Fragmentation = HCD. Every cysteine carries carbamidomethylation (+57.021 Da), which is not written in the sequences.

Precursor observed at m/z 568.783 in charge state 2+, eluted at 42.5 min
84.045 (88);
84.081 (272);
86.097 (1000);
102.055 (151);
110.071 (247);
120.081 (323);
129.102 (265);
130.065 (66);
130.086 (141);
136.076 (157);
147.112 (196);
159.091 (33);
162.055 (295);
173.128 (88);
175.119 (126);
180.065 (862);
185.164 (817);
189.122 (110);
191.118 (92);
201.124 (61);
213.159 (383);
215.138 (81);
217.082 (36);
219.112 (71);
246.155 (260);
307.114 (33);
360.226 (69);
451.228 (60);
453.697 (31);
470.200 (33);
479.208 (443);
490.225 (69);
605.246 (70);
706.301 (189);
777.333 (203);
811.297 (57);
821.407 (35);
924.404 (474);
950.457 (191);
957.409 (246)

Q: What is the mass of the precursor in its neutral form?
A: First m/z − 1.00728, then × 2: 1135.551 Da.

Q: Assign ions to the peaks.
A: 84.045: imm(E-18) | 86.097: imm(L/I) | 102.055: imm(E) | 120.081: imm(F) | 175.119: y1 | 185.164: a2 | 191.118: FA-28 internal | 213.159: b2 | 217.082: TD internal | 219.112: FA internal | 246.155: y2 | 360.226: b3 | 453.697: y8-18^2+ | 490.225: y4 | 605.246: y5 | 706.301: y6 | 777.333: y7 | 924.404: y8

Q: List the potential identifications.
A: IVFATDEDAR (confidence 0.99)

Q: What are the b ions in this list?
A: b2 and b3.

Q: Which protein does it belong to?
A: RNA-binding protein 12 (RBM12, Q9NTZ6), residues 45 to 54.